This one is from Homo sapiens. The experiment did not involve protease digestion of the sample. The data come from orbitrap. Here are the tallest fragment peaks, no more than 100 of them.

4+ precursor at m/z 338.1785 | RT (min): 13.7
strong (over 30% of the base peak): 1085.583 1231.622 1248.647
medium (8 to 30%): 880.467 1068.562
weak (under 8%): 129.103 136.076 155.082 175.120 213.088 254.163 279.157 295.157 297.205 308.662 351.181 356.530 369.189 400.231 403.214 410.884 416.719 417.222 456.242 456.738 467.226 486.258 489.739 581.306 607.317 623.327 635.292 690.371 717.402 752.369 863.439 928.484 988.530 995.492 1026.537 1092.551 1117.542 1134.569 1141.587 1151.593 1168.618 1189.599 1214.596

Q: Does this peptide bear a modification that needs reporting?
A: No, none.

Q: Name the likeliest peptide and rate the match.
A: {"TPRDKERERY": "99%"}

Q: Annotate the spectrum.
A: immonium Y (136.076), int. PR (254.163), int. PRD (369.189), int. RDK (400.231), y(3) (467.226), y(7)-17(2+) (489.739), b(5)-17 (581.306), y(4) (623.327), y(5) (752.369), y(6)-17 (863.439), y(6) (880.467), y(7) (995.492), y(8)-17 (1134.569), y(8) (1151.593), b(9) (1168.618), y(9)-17 (1231.622), y(9) (1248.647)

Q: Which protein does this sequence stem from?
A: Protein Red (IK, Q13123), residues 332 to 341.